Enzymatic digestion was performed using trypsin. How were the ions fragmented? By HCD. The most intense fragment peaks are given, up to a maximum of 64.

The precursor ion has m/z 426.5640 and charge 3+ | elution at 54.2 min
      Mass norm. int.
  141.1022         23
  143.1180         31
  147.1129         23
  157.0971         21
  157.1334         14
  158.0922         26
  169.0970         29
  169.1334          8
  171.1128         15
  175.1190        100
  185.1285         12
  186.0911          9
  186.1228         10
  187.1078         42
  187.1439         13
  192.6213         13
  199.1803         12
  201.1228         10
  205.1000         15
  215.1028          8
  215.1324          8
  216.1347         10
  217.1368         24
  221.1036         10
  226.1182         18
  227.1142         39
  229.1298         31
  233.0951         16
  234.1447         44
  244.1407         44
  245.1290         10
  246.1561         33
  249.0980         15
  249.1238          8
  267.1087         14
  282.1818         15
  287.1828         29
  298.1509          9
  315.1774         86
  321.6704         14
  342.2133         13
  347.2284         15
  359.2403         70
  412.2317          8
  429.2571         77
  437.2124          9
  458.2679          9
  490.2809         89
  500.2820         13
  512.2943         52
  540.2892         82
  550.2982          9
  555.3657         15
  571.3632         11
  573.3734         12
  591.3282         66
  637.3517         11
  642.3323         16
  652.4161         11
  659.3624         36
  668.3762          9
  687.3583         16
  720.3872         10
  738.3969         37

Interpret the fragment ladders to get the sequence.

The precursor at m/z 426.5640 with charge 3+ has a neutral mass of 1276.670 Da.

Stepping through the y ions from the C-terminus, beginning from water plus a proton (19.018):
y1 175.1190: +156.1012 = R
y2 246.1561: +71.0371 = A
y3 359.2403: +113.0842 = L/I
y4 490.2809: +131.0406 = M
y5 591.3282: +101.0473 = T
y6 738.3969: +147.0687 = F
Step from the final y ion to the whole peptide (MH+): 539.28 = an unassigned stretch

b ladder from the N-terminus, baseline proton = 1.007:
b2 244.1407: +243.1334 = a gap that may be D + K, or R + S (this step gives no order)
b3 315.1774: +71.0367 = A
b4 412.2317: +97.0543 = P
b5 540.2892: +128.0575 = Q
b6 687.3583: +147.0691 = F

The steps fix [243.1334 Da]APQFTMLAR, where a mass stands for residues that they leave open. Leu and Ile weigh the same, so both are written L.

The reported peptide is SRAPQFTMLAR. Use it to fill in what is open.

The gap of 243.1334 is SR, calculated 243.133.
The peptide's calculated mass is 1276.671 Da.

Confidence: 0.99
Interpreted peaks:
internal AP-28	141.1022
internal LA-28	157.1334
b3^2	158.0922
internal AP	169.0970
y1	175.1190
internal LA	185.1285
internal TM-28	205.1000
internal PQ	226.1182
b2-17	227.1142
y2-17	229.1298
internal TM	233.0951
b2	244.1407
y2	246.1561
internal FT	249.1238
a3	287.1828
b3-17	298.1509
b3	315.1774
y3-17	342.2133
y3	359.2403
b4	412.2317
y4	490.2809
a5	512.2943
b5	540.2892
y5	591.3282
a6	659.3624
b6	687.3583
y6-18	720.3872
y6	738.3969